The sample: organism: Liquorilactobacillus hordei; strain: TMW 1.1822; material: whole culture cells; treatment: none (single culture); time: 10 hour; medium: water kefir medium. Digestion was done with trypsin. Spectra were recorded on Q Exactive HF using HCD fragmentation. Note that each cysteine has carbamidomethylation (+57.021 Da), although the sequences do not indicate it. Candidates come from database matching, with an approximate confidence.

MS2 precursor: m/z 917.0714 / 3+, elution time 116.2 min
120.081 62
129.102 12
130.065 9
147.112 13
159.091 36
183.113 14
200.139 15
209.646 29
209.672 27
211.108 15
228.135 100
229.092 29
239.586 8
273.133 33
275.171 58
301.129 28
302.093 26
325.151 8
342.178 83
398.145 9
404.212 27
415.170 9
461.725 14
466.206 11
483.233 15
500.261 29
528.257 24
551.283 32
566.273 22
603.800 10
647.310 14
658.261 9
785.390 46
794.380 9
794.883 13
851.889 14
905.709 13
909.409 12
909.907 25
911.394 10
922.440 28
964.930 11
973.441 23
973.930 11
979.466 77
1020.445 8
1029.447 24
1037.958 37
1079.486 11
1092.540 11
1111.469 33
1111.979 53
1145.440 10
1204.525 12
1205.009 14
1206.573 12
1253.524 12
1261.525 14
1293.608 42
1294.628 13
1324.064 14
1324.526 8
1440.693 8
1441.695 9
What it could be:
#1 INNWM[+15.9949]EQDDFFSNLGHSFFEGAK: 99%
PTMs: oxidation on M5
Calculated monoisotopic mass: 2748.1915 Da
Matched intensity: 81%
Observed mass: 2748.192 Da
Order not fixed by the main ion series: I1-N2, S17-F18, G21-A22
Peak assignments: 120.081 -> imm. F; 129.102 -> y1-H2O; 147.112 -> y1; 159.091 -> imm. W; 200.139 -> a2; 211.108 -> b2-NH3; 228.135 -> b2; 229.092 -> int(NN); 273.133 -> int(NW-CO); 275.171 -> y3; 301.129 -> int(NW); 325.151 -> b3-NH3; 342.178 -> b3; 404.212 -> y4; 415.170 -> int(NNW); 461.725 -> y8 2+; 500.261 -> a4; 528.257 -> b4; 551.283 -> y5; 603.800 -> y11 2+; 647.310 -> y12 2+; 658.261 -> b5-NH3; 785.390 -> y7; 794.380 -> y14 2+; 794.883 -> y14 2+ M+1; 851.889 -> y15 2+; 909.409 -> y16 2+; 909.907 -> y16 2+ M+1; 911.394 -> p-NH3 3+; 922.440 -> y8; 964.930 -> y17-NH3 2+; 973.441 -> y17 2+; 979.466 -> y9; 1029.447 -> y18-NH3 2+; 1037.958 -> y18 2+; 1092.540 -> y10; 1111.469 -> y19 2+; 1111.979 -> y19 2+ M+1; 1145.440 -> b9-NH3; 1204.525 -> y20 2+; 1206.573 -> y11; 1261.525 -> y21 2+; 1293.608 -> y12; 1440.693 -> y13; 1441.695 -> y13 M+1